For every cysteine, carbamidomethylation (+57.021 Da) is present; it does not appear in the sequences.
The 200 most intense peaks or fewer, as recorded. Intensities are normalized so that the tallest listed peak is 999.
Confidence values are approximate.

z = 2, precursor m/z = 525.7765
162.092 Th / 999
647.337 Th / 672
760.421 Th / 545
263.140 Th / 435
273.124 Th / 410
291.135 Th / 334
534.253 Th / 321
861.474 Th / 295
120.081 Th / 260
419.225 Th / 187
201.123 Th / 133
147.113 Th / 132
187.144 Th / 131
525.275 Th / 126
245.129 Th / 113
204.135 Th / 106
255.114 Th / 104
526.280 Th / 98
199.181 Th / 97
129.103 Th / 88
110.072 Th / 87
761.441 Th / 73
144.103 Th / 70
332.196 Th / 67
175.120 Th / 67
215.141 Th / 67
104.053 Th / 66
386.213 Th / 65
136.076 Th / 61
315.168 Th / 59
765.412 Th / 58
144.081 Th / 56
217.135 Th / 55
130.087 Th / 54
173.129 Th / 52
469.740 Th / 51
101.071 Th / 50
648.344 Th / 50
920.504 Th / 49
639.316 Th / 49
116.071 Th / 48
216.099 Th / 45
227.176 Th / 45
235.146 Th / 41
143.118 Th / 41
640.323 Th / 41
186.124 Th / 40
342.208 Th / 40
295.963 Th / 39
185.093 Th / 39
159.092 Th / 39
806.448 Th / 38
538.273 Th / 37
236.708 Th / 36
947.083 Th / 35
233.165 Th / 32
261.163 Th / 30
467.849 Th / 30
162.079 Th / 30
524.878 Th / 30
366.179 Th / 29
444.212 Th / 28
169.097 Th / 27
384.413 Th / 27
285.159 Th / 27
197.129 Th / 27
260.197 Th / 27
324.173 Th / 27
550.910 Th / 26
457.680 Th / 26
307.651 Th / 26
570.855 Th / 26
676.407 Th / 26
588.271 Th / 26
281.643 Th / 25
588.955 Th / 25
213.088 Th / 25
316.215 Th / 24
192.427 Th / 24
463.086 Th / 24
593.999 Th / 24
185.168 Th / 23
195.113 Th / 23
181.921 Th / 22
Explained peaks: y1 at 147.113 | y2 at 204.135 | y3 at 332.196 | y4 at 419.225 | y5 at 534.253 | y6 at 647.337 | y6^2 at 324.173 | y7 at 760.421 | y8 at 861.474 | b2 at 291.135 | y1-H2O at 129.103 | y1-NH3 at 130.087 | y2-H2O at 186.124 | y3-NH3 at 315.168 | b2-H2O at 273.124 | b3-H2O at 386.213 | a1 at 162.092 | a2 at 263.140 | internal-TI-CO at 187.144 | internal-TI-H2O at 197.129 | internal-IL-CO at 199.181 | internal-TI at 215.141 | internal-SQ at 216.099 | internal-IL at 227.176 | internal-LDSQ at 444.212 | immonium Q at 101.071 | immonium F at 120.081 | y6 M+1 at 648.344
Plausible peptides:
1. [+42.0106]-FTILDSQGK	99%
PTMs: acetylation on the N-terminus
Molecular formula: C47H75N11O16
Protein match: UDP-glucose:glycoprotein glucosyltransferase 1 (UGGT1, Q9NYU2)
Taxon: Homo sapiens
Stretches of unproven order: none

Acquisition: Sampled organism(s): Homo sapiens. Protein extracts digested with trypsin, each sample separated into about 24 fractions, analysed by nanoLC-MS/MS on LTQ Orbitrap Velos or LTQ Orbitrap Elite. Protease: trypsin. The fragmentation method was HCD.